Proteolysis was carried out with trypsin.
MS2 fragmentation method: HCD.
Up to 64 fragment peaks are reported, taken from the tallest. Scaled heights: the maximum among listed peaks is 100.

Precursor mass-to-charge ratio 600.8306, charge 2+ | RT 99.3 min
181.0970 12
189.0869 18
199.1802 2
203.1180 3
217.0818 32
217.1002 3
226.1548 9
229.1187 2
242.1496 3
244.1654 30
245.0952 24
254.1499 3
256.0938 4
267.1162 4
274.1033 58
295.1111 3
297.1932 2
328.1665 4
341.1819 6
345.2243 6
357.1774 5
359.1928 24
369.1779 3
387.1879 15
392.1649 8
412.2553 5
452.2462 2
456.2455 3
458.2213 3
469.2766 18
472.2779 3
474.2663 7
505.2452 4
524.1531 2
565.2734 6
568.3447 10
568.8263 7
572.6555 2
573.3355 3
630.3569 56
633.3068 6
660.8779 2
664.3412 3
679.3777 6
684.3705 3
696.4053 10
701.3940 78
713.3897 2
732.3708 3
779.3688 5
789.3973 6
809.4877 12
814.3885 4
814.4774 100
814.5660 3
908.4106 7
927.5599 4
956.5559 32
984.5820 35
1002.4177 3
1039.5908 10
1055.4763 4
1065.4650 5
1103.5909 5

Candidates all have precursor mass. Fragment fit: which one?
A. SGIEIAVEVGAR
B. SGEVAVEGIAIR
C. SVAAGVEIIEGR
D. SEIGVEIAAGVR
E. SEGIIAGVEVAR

Answer: E
Count the b and y ions that match: 4 for A, 2 for B, 1 for C, 4 for D and 11 for E.

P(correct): 0.99
Explained peaks:
m/z 189.0869: a2
m/z 217.0818: b2
m/z 229.1187: int(VE)
m/z 242.1496: int(IAG)
m/z 256.0938: b3-H2O
m/z 274.1033: b3
m/z 345.2243: y3
m/z 357.1774: int(AGVE)
m/z 359.1928: a4
m/z 369.1779: b4-H2O
m/z 387.1879: b4
m/z 474.2663: y4
m/z 573.3355: y5
m/z 630.3569: y6
m/z 684.3705: y7-NH3
m/z 701.3940: y7
m/z 814.4774: y8
m/z 927.5599: y9
m/z 984.5820: y10
Another precursor seems to contribute: M[Oxidation]FEDVFNER (2+, m/z 601.76): b2 295.1111, y4 565.2734, y5 664.3412, y6 779.3688, y7 908.4106, y8 1055.4763